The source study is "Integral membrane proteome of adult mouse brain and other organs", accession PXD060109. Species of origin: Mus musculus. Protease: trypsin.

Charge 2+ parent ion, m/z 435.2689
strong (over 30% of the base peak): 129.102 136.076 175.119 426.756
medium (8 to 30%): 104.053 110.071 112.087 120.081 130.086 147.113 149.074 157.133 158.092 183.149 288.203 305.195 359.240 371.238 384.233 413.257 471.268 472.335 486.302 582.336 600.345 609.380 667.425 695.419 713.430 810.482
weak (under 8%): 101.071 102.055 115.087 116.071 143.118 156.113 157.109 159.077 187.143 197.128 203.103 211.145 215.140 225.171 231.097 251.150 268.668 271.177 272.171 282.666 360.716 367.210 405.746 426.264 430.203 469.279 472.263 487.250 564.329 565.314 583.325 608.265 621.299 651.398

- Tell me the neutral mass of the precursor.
  868.523 Da, i.e. (m/z − 1.00728) × 2.

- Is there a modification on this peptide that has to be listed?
  No reportable modification.

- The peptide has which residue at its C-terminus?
  R = arginine.

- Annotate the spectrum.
  y(1) (175.119); y(2) (288.203); y(4) (486.302); y(5) (600.345); y(6) (713.430); b(3) (384.233); b(5) (582.336); b(6) (695.419); y(1)-18 (157.109); y(1)-17 (158.092); y(2)-17 (271.177); y(3)-18 (371.238); y(4)-17 (469.279); b(3)-17 (367.210); b(5)-18 (564.329); b(5)-17 (565.314); b(5)-18(2+) (282.666); a(6) (667.425); p-18(2+) (426.264); p-17(2+) (426.756); internal TL-28 (187.143); internal TL-18 (197.128); internal TL (215.140); imm(R-17) (112.087)

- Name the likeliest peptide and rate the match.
  RLNPTLR
Reliability: confident, 99%

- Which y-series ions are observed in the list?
  y1, y2, y4, y5 and y6.

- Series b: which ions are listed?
  b3, b5 and b6.

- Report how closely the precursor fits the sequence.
  By calculation the m/z is 435.2694, which means an error of -1.2 ppm.